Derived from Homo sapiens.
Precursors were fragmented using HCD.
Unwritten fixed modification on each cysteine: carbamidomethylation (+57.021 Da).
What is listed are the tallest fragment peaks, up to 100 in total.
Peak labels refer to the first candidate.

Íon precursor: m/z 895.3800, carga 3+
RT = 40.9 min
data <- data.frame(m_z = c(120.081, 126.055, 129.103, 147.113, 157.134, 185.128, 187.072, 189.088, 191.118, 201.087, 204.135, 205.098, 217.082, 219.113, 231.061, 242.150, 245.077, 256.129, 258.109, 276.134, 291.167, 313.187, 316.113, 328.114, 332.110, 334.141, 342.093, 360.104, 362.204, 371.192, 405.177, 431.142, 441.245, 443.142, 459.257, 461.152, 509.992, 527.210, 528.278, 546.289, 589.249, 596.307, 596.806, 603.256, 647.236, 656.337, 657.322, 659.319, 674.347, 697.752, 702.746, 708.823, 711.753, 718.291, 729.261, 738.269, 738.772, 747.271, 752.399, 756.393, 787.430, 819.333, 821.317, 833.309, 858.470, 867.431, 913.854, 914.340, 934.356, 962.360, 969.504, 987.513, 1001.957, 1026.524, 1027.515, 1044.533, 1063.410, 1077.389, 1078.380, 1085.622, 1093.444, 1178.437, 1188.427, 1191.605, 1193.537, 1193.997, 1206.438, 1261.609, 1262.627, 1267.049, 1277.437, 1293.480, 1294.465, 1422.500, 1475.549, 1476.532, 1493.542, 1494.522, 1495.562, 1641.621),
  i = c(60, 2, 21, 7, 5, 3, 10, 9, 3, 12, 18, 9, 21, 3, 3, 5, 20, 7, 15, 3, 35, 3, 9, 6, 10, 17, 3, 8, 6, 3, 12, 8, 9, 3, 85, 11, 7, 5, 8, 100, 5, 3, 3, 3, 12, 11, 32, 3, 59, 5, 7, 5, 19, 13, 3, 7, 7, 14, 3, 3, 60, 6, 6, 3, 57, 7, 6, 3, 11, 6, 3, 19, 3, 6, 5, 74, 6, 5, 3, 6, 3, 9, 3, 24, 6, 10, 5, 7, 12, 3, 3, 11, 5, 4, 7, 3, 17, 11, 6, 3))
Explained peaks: [(120.081, "imm(F)"), (129.103, "y1-H2O"), (147.113, "y1"), (157.134, "internal AL-CO"), (185.128, "internal AL"), (187.072, "internal GE"), (189.088, "a2"), (191.118, "internal AF-CO"), (201.087, "internal EA"), (204.135, "y2"), (205.098, "internal FG"), (217.082, "b2"), (219.113, "internal AF"), (231.061, "internal DD"), (242.150, "internal LQ"), (245.077, "internal ED"), (256.129, "internal SPA"), (258.109, "internal GEA"), (276.134, "internal AFG"), (291.167, "y3"), (313.187, "internal ALQ"), (316.113, "internal DEA"), (332.110, "b3"), (334.141, "internal FGE"), (342.093, "internal DED-H2O"), (360.104, "internal DED"), (362.204, "y4"), (371.192, "internal GEAL"), (405.177, "internal EAFG"), (431.142, "internal DDEA"), (441.245, "y5-H2O"), (443.142, "b4-H2O"), (459.257, "y5"), (461.152, "b4"), (528.278, "y6-H2O"), (546.289, "y6"), (589.249, "b5"), (596.307, "y12²⁺"), (596.806, "y12²⁺ iso1"), (647.236, "b11²⁺"), (656.337, "y7-H2O"), (657.322, "y7-NH3"), (674.347, "y7"), (702.746, "b12-H2O²⁺"), (711.753, "b12²⁺"), (718.291, "b6"), (738.269, "b13-H2O²⁺"), (738.772, "b13-H2O²⁺ iso1"), (747.271, "b13²⁺"), (787.430, "y8"), (819.333, "b7"), (858.470, "y9"), (934.356, "b8"), (969.504, "y10-H2O"), (987.513, "y10"), (1026.524, "y11-H2O"), (1027.515, "y11-NH3"), (1044.533, "y11"), (1063.410, "b9"), (1178.437, "b10"), (1191.605, "y12"), (1262.627, "y13"), (1422.500, "b12"), (1493.542, "b13")]
Peptide: SEDEKETDEDDEAFGEALQSPASGK
Assignment confidence: high, 90%
Could also be: none
Modified residues: none | Cleavages seen: 23 of 24 | Source protein: Outer dynein arm-docking complex subunit 4 (ODAD4, Q96NG3) | Location: 542-566 | Organism: Homo sapiens | Stretches of unproven order: S1-E2